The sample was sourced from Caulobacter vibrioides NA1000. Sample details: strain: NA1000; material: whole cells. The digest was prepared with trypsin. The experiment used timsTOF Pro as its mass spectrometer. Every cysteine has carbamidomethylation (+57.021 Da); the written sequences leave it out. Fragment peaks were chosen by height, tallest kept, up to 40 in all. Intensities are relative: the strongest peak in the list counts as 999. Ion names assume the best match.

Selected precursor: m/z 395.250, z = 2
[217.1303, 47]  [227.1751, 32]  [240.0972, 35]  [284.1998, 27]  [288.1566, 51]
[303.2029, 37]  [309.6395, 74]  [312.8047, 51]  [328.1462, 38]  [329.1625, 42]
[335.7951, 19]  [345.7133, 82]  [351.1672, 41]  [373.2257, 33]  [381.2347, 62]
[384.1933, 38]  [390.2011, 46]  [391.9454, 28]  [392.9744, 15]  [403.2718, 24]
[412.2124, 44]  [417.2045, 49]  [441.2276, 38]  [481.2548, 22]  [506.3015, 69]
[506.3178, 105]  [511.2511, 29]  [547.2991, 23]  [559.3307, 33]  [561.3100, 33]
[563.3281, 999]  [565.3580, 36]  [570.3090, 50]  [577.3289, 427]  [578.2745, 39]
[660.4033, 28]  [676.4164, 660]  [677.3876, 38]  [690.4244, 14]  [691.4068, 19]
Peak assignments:
- 506.3015: y4
- 563.3281: y5 +G
- 676.4164: y6 +L
- 227.1751: b2 +IL
- 284.1998: b3 +G
ID: ILGIFAR (60%)